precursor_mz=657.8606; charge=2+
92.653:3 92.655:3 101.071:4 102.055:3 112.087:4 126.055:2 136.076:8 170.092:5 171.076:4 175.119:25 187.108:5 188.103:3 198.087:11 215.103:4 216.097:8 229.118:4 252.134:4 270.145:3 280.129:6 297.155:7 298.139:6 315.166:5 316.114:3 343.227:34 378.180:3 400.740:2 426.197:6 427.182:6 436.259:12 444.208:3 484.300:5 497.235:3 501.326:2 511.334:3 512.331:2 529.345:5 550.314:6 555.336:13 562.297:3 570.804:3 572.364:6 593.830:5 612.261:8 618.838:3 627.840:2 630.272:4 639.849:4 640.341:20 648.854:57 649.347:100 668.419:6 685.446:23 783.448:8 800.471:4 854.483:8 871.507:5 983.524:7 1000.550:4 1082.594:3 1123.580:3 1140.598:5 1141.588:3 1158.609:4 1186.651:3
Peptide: QSVEADIAGLRR, probability 99%
Modifications: none
Calculated mass: 1313.7052 Da
Cleavages seen: 9 of 11
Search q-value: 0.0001
Observed mass: 1313.707 Da
Labelled peaks:
- 101.071: a1
- 102.055: imm E
- 112.087: imm R-NH3
- 175.119: y1
- 187.108: SV internal
- 188.103: a2
- 198.087: b2-H2O
- 216.097: b2
- 229.118: VE internal
- 297.155: b3-H2O
- 298.139: b3-NH3
- 315.166: b3
- 316.114: EAD internal
- 343.227: y6++
- 400.740: y7++
- 426.197: b4-H2O
- 427.182: b4-NH3
- 436.259: y8++
- 444.208: b4
- 484.300: y4-NH3
- 497.235: b5-H2O
- 501.326: y4
- 550.314: y10++
- 555.336: y5-NH3
- 570.804: b11++
- 572.364: y5
- 593.830: y11++
- 612.261: b6-H2O
- 630.272: b6
- 648.854: precursor-H2O++
- 649.347: precursor-NH3++
- 668.419: y6-NH3
- 685.446: y6
- 783.448: y7-NH3
- 800.471: y7
- 854.483: y8-NH3
- 871.507: y8
- 983.524: y9-NH3
- 1000.550: y9
- 1082.594: y10-NH3
- 1123.580: b11-NH3
- 1140.598: b11
- 1186.651: y11

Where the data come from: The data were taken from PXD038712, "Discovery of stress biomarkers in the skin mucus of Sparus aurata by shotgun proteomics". Source organism: Sparus aurata. Proteins were digested with trypsin. Acquisition was done on Q Exactive.